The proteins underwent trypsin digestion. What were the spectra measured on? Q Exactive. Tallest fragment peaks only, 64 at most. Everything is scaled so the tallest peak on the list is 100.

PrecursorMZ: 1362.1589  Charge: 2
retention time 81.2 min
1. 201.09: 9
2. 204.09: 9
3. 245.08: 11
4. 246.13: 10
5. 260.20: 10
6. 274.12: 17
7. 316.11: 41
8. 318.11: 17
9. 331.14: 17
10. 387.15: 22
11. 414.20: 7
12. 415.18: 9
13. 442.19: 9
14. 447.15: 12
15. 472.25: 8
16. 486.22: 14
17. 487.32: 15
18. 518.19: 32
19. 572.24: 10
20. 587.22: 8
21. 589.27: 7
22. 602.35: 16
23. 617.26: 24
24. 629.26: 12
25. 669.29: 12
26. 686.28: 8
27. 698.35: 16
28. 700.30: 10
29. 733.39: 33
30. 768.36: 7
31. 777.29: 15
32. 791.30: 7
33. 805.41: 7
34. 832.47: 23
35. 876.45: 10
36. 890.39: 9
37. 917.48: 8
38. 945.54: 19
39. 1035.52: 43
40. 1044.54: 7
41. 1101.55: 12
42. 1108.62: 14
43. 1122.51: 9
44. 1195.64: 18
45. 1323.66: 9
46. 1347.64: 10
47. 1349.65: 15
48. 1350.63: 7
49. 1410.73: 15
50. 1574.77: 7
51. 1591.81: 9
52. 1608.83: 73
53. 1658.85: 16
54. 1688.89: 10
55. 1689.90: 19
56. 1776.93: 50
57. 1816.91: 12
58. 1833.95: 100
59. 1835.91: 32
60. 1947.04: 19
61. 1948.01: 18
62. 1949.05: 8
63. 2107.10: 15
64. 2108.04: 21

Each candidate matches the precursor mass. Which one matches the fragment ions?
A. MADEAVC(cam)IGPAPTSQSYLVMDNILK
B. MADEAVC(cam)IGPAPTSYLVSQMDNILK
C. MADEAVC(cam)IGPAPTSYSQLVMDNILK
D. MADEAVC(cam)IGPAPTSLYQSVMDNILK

Selected: A, MADEAVC(cam)IGPAPTSQSYLVMDNILK.

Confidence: 99%
Assignments:
201.09	int EA
245.08	int DE
246.13	int C(cam)I-CO
260.20	y(2)
274.12	int C(cam)I
316.11	int ADE
318.11	b(3)
331.14	int AVC(cam)
387.15	int ADEA
414.20	int PTSQ
415.18	int DEAV
447.15	b(4)
487.32	y(4)
518.19	b(5)
589.27	a(6)
602.35	y(5)
617.26	b(6)
733.39	y(6)
777.29	b(7)
832.47	y(7)
890.39	b(8)
917.48	y(17)++
945.54	y(8)
1108.62	y(9)
1195.64	y(10)
1410.73	y(12)
1591.81	y(14)-NH3
1608.83	y(14)
1776.93	y(16)
1816.91	y(17)-NH3
1833.95	y(17)
1947.04	y(18)